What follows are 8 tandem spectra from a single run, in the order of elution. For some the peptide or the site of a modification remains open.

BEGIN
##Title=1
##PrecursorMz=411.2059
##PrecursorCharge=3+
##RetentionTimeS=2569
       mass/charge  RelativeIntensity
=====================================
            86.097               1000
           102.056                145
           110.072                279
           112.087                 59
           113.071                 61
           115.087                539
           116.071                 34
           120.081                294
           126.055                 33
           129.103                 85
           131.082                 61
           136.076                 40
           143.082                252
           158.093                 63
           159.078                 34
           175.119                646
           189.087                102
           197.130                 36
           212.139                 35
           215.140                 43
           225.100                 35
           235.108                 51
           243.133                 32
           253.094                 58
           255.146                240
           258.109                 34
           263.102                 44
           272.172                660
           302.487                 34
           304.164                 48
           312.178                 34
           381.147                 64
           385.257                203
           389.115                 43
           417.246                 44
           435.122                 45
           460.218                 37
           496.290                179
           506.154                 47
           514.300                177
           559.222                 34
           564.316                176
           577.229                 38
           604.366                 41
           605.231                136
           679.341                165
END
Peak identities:
ion	m/z
y1+	175.12
y2+	272.17
y3+	385.26
y4+	514.30
b2+	159.08
b4+	435.12
b5+	506.15
b6+	605.23
y1-NH3+	158.09
y2-NH3+	255.15
y4-H2O+	496.29
a2+	131.08
a6+	577.23
internal IE-CO	215.14
internal SH	225.10
internal IE	243.13
imm(L/I)	86.10
imm(E)	102.06
imm(H)	110.07
imm(R-NH3)	112.09
Likeliest peptide: ASHDAVIEIPR with an aluminium ion in place of three protons (+23.958 Da); the site is not settled
Certainty: 90%

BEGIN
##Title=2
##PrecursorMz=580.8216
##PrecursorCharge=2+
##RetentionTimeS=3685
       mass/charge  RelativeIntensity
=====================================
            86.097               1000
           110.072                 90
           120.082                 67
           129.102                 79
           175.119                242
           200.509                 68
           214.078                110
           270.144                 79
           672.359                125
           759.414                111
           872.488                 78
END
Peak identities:
ion	m/z
y1+	175.12
y6+	672.36
y7+	759.41
y8+	872.49
b3-H2O+	270.14
imm(L/I)	86.10
Likeliest peptide: SSILSPTELGR isolated at M+1
Certainty: 90%

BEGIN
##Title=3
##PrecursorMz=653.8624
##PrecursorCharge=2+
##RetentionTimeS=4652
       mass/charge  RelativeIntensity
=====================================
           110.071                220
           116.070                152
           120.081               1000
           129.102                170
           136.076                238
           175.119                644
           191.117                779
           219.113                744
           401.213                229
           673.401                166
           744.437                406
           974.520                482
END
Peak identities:
ion	m/z
y1+	175.12
y7+	673.40
y8+	744.44
y10+	974.52
b2+	219.11
a2+	191.12
imm(F)	120.08
Likeliest peptide: AFITEATALAAAR isolated at M+1
Certainty: 90%

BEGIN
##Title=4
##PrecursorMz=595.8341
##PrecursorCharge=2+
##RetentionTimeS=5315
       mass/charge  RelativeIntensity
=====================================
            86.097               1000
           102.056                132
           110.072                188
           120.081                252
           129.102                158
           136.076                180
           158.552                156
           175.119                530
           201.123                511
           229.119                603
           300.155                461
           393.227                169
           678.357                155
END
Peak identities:
ion	m/z
y1+	175.12
y3+	393.23
y6+	678.36
b2+	229.12
b3+	300.16
a2+	201.12
imm(L/I)	86.10
imm(E)	102.06
imm(F)	120.08
Likeliest peptide: VEALVGLDAFR isolated at M+1
Certainty: 99%

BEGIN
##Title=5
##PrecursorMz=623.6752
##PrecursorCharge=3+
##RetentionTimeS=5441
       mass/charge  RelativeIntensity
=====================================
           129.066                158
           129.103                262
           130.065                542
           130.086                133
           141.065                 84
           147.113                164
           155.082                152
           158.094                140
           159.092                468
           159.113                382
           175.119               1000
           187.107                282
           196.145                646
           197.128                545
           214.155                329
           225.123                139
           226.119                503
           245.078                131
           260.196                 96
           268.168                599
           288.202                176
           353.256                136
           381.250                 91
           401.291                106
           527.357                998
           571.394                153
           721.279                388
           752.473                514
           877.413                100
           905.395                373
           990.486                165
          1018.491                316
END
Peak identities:
ion	m/z
y1+	147.11
y2+	260.20
y5+	527.36
y7+	752.47
b2+	187.11
b8+	721.28
b10+	905.40
b11+	1018.49
y1-H2O+	129.10
y1-NH3+	130.09
b3-H2O+	226.12
a2+	159.11
a11+	990.49
internal PG	155.08
internal VP	197.13
internal PGL	268.17
internal AIVP	381.25
Likeliest peptide: VSGGDAPDIAIVPQPGLLK with a sodium ion in place of a proton (+21.982 Da) (unlocalised)
Certainty: 40%

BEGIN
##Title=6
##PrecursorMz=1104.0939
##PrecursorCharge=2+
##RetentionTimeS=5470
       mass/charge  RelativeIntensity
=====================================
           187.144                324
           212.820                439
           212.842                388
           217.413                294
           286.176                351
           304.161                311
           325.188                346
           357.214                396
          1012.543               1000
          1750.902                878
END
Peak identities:
ion	m/z
y2+	304.16
y9+	1012.54
y16+	1750.90
b3+	286.18
b4+	357.21
a2+	187.14
Likeliest peptide: TIAAVPDADVIQPGVQVIDER isolated at M+1
Certainty: 90%

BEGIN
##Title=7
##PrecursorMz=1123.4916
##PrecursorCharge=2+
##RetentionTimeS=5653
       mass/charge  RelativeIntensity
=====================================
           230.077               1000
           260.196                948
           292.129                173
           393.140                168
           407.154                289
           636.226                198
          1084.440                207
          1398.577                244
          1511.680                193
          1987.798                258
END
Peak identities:
ion	m/z
y2+	260.20
y13+	1511.68
b2+	230.08
b3+	393.14
b5+	636.23
b9+	1084.44
internal YQ	292.13
internal YQD	407.15
Likeliest peptide: DNYQDVLVDSGYYTESDLK and a sodium ion in place of a proton (+21.982 Da), position not fixed by the fragments
Certainty: 40%

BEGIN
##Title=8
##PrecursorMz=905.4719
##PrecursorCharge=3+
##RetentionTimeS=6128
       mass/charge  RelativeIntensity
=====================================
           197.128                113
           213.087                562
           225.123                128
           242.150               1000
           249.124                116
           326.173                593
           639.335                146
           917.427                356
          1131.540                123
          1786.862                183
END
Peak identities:
ion	m/z
y5+	639.34
y7+	917.43
y9+	1131.54
y16+	1786.86
b2+	242.15
b2-NH3+	225.12
internal PD	213.09
internal FT	249.12
internal PDL	326.17
Likeliest peptide: IQFTPDLLPSDVTGVTIYDQQAHR
Certainty: 60%

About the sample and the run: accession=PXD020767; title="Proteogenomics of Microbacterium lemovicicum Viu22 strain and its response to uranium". The specimen is from Microbacterium sp. LEw-1055. The sample: strain: Viu22. Protease used: trypsin. For these measurements the instrument was Q Exactive HF.